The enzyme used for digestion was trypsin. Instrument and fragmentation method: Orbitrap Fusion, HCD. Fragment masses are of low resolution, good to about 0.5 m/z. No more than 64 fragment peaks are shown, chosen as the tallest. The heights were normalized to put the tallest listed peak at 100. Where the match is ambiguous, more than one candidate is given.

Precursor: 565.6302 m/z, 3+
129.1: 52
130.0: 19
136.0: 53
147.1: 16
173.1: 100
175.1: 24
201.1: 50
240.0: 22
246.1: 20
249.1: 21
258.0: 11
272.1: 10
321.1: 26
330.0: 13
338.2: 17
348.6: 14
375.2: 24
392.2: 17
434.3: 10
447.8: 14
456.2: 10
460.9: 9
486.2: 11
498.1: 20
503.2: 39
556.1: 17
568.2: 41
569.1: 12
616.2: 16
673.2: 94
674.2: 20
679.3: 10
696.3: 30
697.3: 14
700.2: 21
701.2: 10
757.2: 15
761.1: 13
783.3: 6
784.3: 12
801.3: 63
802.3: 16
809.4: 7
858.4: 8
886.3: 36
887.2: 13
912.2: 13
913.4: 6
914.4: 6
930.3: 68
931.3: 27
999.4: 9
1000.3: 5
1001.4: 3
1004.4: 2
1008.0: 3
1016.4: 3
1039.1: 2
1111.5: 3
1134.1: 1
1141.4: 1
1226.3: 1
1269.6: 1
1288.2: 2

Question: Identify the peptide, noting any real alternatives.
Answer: RISVEDGEIKTEYR 99%

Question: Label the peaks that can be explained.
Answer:
ion	m/z
a1	129.1
Y immonium	136.0
y1	175.1
y2-NH3	321.1
y2	338.2
y5²⁺	348.6
b4	456.2
y7-H2O²⁺	460.9
y8²⁺	498.1
y4	568.2
y4 iso1	569.1
b12²⁺ or y5-NH3	679.3
y5	696.3
y5 iso1	697.3
b6	700.2
b6 iso1	701.2
b7	757.2
b13²⁺ or y13-H2O²⁺	761.1
y6	809.4
b8	886.3
b8 iso1	887.2
b9	999.4
b9 iso1	1000.3

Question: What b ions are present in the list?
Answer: b4, b6, b7, b8 and b9.

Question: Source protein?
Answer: rRNA 2'-O-methyltransferase fibrillarin (fbl.L, A0A8J0T448), residues 131 to 144; it is shared, with other genes numbering 1.